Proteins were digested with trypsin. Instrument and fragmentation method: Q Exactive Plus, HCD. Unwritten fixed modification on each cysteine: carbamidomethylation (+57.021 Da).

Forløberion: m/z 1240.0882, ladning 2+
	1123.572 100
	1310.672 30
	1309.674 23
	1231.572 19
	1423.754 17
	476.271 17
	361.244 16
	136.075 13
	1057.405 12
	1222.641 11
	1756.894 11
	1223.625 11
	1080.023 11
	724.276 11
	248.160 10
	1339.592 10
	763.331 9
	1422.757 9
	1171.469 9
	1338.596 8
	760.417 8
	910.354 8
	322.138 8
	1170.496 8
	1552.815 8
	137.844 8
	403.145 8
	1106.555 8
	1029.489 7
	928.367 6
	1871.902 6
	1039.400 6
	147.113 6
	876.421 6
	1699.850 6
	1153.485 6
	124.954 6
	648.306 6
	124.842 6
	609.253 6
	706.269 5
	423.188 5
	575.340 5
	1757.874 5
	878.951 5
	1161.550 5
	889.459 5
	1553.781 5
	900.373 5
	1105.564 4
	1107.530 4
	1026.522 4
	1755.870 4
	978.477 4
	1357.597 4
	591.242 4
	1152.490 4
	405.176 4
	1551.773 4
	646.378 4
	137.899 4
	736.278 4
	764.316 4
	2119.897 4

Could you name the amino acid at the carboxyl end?
That is lysine (K).

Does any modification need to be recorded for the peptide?
No modification to report.

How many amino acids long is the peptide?
A total of 23 residues.

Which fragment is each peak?
147.11 -> y1+ +K; 248.16 -> y2+ +T; 361.24 -> y3+ +L; 476.27 -> y4+ +D; 575.34 -> y5+ +V; 646.38 -> y6+ +A; 760.42 -> y7+ +N; 889.46 -> y8+ +E; 1026.52 -> y9+ +H; 1123.57 -> y10+ +P; 1222.64 -> y11+ +V; 1309.67 -> y12+ +S; 1422.76 -> y13+ +I; 1755.87 -> y16+ +GFE; 322.14 -> b3+ +TGY; 423.19 -> b4+ +T; 609.25 -> b6+ +GE; 724.28 -> b7+ +D; 928.37 -> b9+ +GF; 1057.41 -> b10+ +E; 1170.50 -> b11+ +I; 1105.56 -> y10-H2O+; 1106.56 -> y10-NH3+; 405.18 -> b4-H2O+; 591.24 -> b6-H2O+; 706.27 -> b7-H2O+; 910.35 -> b9-H2O+; 1039.40 -> b10-H2O+; 1152.49 -> b11-H2O+; 1338.60 -> b13-H2O+; 900.37 -> a9+; 1231.57 -> precursor-NH3++; 403.15 -> internal TGED; 648.31 -> internal PHENAV; 136.08 -> immonium Y; 1310.67 -> y12+ iso1; 1339.59 -> b13-H2O+ iso1

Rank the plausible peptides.
TGYTGEDGFEISVPHENAVDLTK, 99%

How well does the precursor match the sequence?
Against the calculated m/z of 1240.0848, the error is +2.7 ppm.

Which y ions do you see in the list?
y1, y2, y3, y4, y5, y6, y7, y8, y9, y10, y11, y12, y13 and y16.